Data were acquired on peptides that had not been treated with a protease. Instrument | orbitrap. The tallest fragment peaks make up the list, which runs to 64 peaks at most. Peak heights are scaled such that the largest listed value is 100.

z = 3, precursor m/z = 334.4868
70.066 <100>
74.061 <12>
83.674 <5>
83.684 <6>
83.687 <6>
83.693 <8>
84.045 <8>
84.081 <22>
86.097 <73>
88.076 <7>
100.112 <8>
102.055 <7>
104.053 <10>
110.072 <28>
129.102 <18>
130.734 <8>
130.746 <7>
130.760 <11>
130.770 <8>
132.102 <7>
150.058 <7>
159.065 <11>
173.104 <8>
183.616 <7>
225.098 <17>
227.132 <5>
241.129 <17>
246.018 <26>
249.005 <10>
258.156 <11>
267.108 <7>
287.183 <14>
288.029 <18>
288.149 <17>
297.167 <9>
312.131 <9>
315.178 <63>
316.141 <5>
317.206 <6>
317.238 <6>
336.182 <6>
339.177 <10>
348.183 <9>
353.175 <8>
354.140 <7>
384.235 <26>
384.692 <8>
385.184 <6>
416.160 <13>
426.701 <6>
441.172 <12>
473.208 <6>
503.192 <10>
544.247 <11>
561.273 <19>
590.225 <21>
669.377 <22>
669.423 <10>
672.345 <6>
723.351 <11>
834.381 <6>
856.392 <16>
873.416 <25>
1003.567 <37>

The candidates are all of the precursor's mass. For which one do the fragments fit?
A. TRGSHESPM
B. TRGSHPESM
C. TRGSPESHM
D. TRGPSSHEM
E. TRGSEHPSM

D = TRGPSSHEM. In terms of matched b and y ions, the counts are 4 for A, 4 for B, 5 for C, 8 for D and 4 for E.

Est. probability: 99%
Assignments: y1 +M 150.058 | y3 +HE 416.160 | y4 +S 503.192 | y5 +S 590.225 | b2 +TR 258.156 | b3 +G 315.178 | b7 723.351 | b8++ +E 426.701 | b2-NH3 241.129 | b3-H2O 297.167 | b7-H2O++ 353.175 | b8-H2O 834.381 | a1 74.061 | a3 287.183 | int. SSH 312.131 | int. SHE 354.140 | int. SSHE 441.172 | Imm-P 70.066 | Imm-E-H2O 84.045 | Imm-E 102.055 | Imm-M 104.053 | Imm-H 110.072